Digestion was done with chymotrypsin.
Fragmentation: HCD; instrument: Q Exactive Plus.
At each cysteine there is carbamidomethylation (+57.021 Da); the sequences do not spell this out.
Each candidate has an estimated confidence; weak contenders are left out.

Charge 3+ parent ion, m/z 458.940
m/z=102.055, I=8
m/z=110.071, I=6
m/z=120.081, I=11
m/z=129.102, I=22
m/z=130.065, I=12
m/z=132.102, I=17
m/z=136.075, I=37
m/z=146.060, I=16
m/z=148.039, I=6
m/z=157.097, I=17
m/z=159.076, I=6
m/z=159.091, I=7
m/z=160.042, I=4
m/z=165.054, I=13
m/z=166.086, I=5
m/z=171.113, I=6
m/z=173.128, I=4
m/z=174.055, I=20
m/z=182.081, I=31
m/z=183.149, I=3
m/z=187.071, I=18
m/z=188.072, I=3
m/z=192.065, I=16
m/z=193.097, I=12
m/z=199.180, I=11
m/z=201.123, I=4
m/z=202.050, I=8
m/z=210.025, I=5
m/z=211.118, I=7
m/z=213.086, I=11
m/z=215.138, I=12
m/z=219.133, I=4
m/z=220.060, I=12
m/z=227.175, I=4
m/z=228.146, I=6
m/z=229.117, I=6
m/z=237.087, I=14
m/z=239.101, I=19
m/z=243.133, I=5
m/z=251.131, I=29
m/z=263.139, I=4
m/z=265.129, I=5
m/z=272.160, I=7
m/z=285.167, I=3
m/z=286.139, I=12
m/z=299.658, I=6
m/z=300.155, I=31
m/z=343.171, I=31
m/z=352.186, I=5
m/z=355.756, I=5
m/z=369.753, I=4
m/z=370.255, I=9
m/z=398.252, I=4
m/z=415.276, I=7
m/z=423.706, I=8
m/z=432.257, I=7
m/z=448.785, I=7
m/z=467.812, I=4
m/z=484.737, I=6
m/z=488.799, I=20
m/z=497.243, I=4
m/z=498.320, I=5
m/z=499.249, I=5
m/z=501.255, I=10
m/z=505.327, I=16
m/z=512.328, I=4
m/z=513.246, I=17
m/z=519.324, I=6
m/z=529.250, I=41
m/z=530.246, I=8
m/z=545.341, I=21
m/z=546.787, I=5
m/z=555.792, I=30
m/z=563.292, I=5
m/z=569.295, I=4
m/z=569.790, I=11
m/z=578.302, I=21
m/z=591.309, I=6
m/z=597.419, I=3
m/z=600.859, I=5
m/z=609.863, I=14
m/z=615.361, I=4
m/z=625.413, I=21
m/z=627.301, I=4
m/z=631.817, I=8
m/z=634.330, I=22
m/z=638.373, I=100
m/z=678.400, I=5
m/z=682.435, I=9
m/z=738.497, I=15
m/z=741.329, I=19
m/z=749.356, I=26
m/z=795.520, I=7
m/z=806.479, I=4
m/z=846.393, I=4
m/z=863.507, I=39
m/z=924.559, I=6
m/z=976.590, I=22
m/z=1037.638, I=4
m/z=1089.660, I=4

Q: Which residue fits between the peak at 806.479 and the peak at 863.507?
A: The two peaks differ by 57.028; this matches glycine (G), residue mass 57.021.

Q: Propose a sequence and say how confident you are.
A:
  VGEIIGKRGIIGY (prob. 99%)

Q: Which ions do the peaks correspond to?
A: {"182.081": "y1", "239.101": "y2", "352.186": "y3", "806.479": "y7", "863.507": "y8", "432.257": "y8++", "976.590": "y9", "488.799": "y9++", "545.341": "y10++", "609.863": "y11++", "638.373": "y12++", "157.097": "b2", "286.139": "b3", "600.859": "y11-H2O++", "129.102": "a2", "300.155": "int(GEI)", "102.055": "imm E", "136.075": "imm Y"}

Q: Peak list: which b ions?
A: b2 and b3.

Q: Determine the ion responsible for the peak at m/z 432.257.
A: The ion at m/z 432.257 is y8++, corresponding to the last 8 residues (GKRGIIGY), charge 2+.